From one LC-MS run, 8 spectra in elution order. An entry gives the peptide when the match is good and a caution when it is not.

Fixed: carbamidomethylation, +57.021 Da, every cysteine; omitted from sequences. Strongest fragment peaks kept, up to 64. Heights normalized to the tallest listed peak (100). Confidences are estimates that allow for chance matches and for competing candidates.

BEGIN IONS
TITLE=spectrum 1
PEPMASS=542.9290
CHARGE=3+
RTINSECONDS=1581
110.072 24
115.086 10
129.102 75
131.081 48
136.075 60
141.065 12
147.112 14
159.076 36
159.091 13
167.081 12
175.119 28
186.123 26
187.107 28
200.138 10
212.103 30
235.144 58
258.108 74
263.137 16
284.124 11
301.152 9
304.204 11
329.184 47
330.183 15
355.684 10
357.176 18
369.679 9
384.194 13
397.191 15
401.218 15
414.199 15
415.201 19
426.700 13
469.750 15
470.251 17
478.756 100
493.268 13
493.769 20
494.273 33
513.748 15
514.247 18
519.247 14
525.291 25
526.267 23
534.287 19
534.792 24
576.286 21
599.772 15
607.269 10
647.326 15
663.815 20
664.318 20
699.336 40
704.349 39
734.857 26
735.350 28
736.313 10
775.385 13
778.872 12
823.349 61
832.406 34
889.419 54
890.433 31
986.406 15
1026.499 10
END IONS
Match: ASAAKGDHGGAGANTWR
Chance of being right: 0.99
Mods: none
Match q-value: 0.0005
Measured neutral mass: 1625.765 Da
Cleavage: one end was not made by the enzyme
Peak identities: 175.119 -> y1 +R; 576.286 -> y4 +NTW; 647.326 -> y5 +A; 704.349 -> y6 +G; 775.385 -> y7 +A; 832.406 -> y8 +G; 889.419 -> y9 +G; 1026.499 -> y10 +H; 513.748 -> y10++; 599.772 -> y12++ +GD; 663.815 -> y13++ +K; 699.336 -> y14++ +A; 734.857 -> y15++ +A; 519.247 -> y16+++ +S; 159.076 -> b2 +AS; 301.152 -> b4 +AA; 369.679 -> b8++; 426.700 -> b10++ +GG; 141.065 -> b2-H2O; 212.103 -> b3-H2O; 131.081 -> a2; 110.072 -> imm H; 159.091 -> imm W; 514.247 -> y10++ isotope; 664.318 -> y13++ isotope

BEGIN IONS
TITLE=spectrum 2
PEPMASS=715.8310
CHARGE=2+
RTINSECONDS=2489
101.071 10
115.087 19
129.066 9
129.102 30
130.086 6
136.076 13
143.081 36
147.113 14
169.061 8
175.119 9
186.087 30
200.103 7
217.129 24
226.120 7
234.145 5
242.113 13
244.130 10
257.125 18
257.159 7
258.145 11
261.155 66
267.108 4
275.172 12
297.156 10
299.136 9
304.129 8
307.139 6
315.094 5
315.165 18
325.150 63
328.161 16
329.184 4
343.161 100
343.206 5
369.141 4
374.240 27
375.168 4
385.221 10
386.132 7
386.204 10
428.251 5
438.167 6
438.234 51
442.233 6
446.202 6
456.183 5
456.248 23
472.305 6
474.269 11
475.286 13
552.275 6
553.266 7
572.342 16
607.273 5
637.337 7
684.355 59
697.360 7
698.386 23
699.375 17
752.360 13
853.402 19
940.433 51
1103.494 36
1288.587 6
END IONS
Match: AAGQYSTS(+27.99)YAQQK
Chance of being right: 0.90
Mods: formylation on S8
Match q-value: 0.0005
Measured neutral mass: 1429.647 Da
Peak identities: 147.113 -> y1 +K; 275.172 -> y2 +Q; 474.269 -> y4 +AQ; 637.337 -> y5 +Y; 752.360 -> y6 +S(+27.99); 853.402 -> y7 +T; 940.433 -> y8 +S; 1103.494 -> y9 +Y; 1288.587 -> y11 +GQ; 143.081 -> b2 +AA; 200.103 -> b3 +G; 328.161 -> b4 +Q; 129.102 -> y1-H2O; 130.086 -> y1-NH3; 257.159 -> y2-H2O; 258.145 -> y2-NH3; 385.221 -> y3-H2O; 386.204 -> y3-NH3; 607.273 -> y10-H2O++; 115.087 -> a2; 257.125 -> internal AGQ; 101.071 -> imm Q; 136.076 -> imm Y

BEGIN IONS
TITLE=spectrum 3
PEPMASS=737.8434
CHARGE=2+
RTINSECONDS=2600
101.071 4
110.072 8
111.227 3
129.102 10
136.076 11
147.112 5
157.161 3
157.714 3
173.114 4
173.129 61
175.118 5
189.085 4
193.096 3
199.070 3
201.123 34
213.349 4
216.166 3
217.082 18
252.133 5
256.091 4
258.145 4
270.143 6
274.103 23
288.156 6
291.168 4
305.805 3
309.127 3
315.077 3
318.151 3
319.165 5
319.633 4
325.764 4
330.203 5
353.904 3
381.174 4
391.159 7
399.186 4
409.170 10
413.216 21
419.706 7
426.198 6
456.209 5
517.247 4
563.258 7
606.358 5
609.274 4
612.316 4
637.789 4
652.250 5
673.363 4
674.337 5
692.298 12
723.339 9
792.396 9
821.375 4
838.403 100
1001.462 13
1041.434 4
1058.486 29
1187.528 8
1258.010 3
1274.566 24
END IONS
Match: SLSEGYPT(+27.99)AQHEK
Chance of being right: 0.90
Mods: formylation on T8
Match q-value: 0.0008
Measured neutral mass: 1473.672 Da
Peak identities: 147.112 -> y1 +K; 413.216 -> y3 +HE; 612.316 -> y5 +AQ; 838.403 -> y7 +PT(+27.99); 419.706 -> y7++; 1001.462 -> y8 +Y; 1058.486 -> y9 +G; 1187.528 -> y10 +E; 1274.566 -> y11 +S; 637.789 -> y11++; 201.123 -> b2 +SL; 288.156 -> b3 +S; 129.102 -> y1-H2O; 258.145 -> y2-H2O; 723.339 -> y6-H2O; 821.375 -> y7-NH3; 270.143 -> b3-H2O; 399.186 -> b4-H2O; 456.209 -> b5-H2O; 173.129 -> a2; 199.070 -> internal SE-H2O; 217.082 -> internal SE; 256.091 -> internal SEG-H2O; 274.103 -> internal SEG; 426.198 -> internal PT(+27.99)AQ; 563.258 -> internal PT(+27.99)AQH; 692.298 -> internal PT(+27.99)AQHE; 101.071 -> imm Q; 110.072 -> imm H; 136.076 -> imm Y

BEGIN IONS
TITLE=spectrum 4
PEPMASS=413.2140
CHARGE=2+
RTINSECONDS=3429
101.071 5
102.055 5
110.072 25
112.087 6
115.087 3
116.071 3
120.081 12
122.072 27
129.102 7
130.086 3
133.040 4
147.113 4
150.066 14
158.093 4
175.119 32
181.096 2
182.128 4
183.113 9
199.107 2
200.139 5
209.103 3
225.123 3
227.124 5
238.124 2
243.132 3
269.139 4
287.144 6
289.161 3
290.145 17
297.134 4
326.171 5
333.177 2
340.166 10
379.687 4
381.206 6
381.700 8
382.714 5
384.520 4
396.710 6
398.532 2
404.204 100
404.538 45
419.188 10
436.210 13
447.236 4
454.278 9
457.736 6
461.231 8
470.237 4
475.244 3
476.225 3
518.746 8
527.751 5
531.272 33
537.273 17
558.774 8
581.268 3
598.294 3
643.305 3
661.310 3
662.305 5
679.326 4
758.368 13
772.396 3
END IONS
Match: none found
Measured neutral mass: 824.413 Da

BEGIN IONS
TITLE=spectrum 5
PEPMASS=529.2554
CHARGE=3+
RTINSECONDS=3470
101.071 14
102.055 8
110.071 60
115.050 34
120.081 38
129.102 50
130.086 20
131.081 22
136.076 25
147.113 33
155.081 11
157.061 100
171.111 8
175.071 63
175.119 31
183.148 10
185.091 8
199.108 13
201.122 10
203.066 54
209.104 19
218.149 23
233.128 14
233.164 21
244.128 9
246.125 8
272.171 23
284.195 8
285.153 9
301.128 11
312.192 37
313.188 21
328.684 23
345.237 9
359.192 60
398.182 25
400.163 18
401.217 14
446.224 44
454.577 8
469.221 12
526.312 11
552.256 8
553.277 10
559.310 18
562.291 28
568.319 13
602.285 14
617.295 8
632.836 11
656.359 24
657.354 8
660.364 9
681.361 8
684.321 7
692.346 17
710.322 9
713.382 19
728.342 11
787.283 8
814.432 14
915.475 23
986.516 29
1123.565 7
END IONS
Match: SDPYHATTGPLSPS(+27.99)K
Chance of being right: 0.90
Mods: formylation on S14
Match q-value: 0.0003
Measured neutral mass: 1584.744 Da
Peak identities: 147.113 -> y1 +K; 359.192 -> y3 +PS(+27.99); 446.224 -> y4 +S; 559.310 -> y5 +L; 656.359 -> y6 +P; 328.684 -> y6++; 713.382 -> y7 +G; 814.432 -> y8 +T; 915.475 -> y9 +T; 986.516 -> y10 +A; 1123.565 -> y11 +H; 562.291 -> y11++; 692.346 -> y13++ +PY; 203.066 -> b2 +SD; 129.102 -> y1-H2O; 130.086 -> y1-NH3; 244.128 -> y2-H2O; 175.071 -> a2; 155.081 -> internal GP; 185.091 -> internal SP; 201.122 -> internal LS; 209.104 -> internal HA; 301.128 -> internal YH; 398.182 -> internal PYH; 469.221 -> internal PYHA; 110.071 -> imm H; 136.076 -> imm Y

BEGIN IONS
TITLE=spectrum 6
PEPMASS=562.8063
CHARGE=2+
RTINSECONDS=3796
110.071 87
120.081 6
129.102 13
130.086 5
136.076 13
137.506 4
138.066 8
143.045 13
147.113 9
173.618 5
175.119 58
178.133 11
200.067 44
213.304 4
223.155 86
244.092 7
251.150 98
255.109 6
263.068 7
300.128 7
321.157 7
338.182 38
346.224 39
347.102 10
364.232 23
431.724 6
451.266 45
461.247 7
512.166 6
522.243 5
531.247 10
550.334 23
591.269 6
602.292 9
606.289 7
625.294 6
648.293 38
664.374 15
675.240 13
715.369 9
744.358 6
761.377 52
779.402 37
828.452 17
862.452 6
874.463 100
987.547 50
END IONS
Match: HLIIGVS(+27.99)SDR
Chance of being right: 0.45
Other candidates: HLIIGVSS(+27.99)DR (confidence 0.45); something else (confidence 0.10)
The site of the modification is ambiguous.
Measured neutral mass: 1123.598 Da
Peak identities, assuming the first: 175.119 -> y1 +R; 591.269 -> y5; 648.293 -> y6 +G; 761.377 -> y7 +I; 874.463 -> y8 +I; 987.547 -> y9 +L; 251.150 -> b2 +HL; 364.232 -> b3 +I; 744.358 -> y7-NH3; 346.224 -> b3-H2O; 223.155 -> a2; 110.071 -> imm H

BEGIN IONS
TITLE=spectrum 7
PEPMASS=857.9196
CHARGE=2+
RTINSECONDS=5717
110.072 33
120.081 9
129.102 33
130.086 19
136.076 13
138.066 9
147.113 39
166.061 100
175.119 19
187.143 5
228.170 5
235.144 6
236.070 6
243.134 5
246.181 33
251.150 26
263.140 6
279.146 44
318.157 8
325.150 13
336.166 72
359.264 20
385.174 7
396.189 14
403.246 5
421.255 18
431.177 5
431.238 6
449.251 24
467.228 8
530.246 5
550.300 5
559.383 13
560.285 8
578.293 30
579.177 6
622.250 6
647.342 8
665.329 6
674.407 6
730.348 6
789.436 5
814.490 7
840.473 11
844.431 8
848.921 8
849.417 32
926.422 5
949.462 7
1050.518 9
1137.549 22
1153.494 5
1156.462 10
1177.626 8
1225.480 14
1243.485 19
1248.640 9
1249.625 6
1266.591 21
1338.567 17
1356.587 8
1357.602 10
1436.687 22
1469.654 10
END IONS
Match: (+27.99)-HLGLESTCDDSIIVK
Chance of being right: 0.80
Other candidates: something else (confidence 0.20)
Measured neutral mass: 1713.825 Da
Peak identities: 147.113 -> y1 +K; 246.181 -> y2 +V; 359.264 -> y3 +I; 559.383 -> y5 +SI; 674.407 -> y6 +D; 789.436 -> y7 +D; 949.462 -> y8 +C; 1050.518 -> y9 +T; 1137.549 -> y10 +S; 1266.591 -> y11 +E; 1436.687 -> y13 +GL; 166.061 -> b1 +(+27.99)-H; 279.146 -> b2 +L; 336.166 -> b3 +G; 449.251 -> b4 +L; 578.293 -> b5 +E; 665.329 -> b6 +S; 1156.462 -> b10; 1243.485 -> b11 +S; 622.250 -> b11++; 1356.587 -> b12 +I; 1469.654 -> b13 +I; 129.102 -> y1-H2O; 130.086 -> y1-NH3; 228.170 -> y2-H2O; 318.157 -> b3-H2O; 431.238 -> b4-H2O; 560.285 -> b5-H2O; 1225.480 -> b11-H2O; 1338.567 -> b12-H2O; 138.066 -> a1; 251.150 -> a2; 421.255 -> a4; 550.300 -> a5; 848.921 -> p-H2O++; 849.417 -> p-NH3++; 243.134 -> internal LE; 431.177 -> internal DDSI; 110.072 -> imm H; 1357.602 -> b12 isotope

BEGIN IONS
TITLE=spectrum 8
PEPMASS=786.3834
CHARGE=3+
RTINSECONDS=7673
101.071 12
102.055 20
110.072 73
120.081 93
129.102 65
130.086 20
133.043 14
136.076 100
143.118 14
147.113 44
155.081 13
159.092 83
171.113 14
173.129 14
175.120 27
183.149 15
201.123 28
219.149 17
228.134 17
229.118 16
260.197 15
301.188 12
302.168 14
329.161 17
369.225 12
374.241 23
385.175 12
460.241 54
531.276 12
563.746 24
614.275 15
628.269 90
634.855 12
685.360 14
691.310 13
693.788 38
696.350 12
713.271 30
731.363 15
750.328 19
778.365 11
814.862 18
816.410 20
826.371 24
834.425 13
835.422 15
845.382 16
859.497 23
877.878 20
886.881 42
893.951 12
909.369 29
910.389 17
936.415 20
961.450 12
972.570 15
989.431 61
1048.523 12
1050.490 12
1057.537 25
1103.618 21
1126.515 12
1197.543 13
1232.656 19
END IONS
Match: AAWYTAGIVGGLSTVAM(+15.99)CAPSEK picked at isotope +1
Chance of being right: 0.90
Mods: oxidation on M17
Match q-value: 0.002
Measured neutral mass: 2356.128 Da (M+1 peak)
Peak identities: 147.113 -> y1 +K; 460.241 -> y4 +PSE; 531.276 -> y5 +A; 691.310 -> y6 +C; 909.369 -> y8 +AM(+15.99); 329.161 -> b3 +AAW; 834.425 -> b8; 129.102 -> y1-H2O; 130.086 -> y1-NH3; 845.382 -> y8-CH4SO; 816.410 -> b8-H2O; 228.134 -> internal GGL; 385.175 -> internal APSE; 102.055 -> imm E; 133.043 -> imm C(cam); 136.076 -> imm Y; 159.092 -> imm W; 835.422 -> b8 isotope

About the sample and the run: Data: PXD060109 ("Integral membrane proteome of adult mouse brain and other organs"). The sample analysed here came from Mus musculus. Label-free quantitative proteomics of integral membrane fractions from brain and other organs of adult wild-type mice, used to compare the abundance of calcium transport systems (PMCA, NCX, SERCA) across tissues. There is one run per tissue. The sample: genotype: wild type; material: heart; extract: integral membrane fraction (carbonate-extracted); time: adult. The proteins underwent trypsin digestion.